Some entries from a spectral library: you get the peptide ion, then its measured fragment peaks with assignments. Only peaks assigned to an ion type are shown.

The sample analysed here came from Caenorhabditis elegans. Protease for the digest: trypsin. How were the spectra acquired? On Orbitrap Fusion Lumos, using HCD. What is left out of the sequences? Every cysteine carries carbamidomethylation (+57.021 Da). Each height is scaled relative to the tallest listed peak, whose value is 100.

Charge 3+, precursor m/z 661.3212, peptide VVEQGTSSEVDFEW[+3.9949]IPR
120.081:38 "immonium F"
171.150:23 "a2"
175.119:25 "y1"
199.145:15 "b2"
215.102:8 "internal VD"
249.126:9 "internal FE-28"
255.147:11 "y2-17"
272.173:76 "y2"
277.118:9 "internal FE"
357.182:6 "internal VEQ"
385.259:22 "y3"
456.250:6 "b4"
467.195:6 "internal FEW[+3.9949]"
558.307:22 "y4-17"
575.333:72 "y4"
701.345:8 "b7"
704.377:66 "y5"
788.385:7 "b8"
851.444:61 "y6"
899.410:18 "b9-18"
948.463:6 "y7-18"
966.471:100 "y7"
1065.543:28 "y8"
1131.523:19 "b11"
Probability correct: 0.90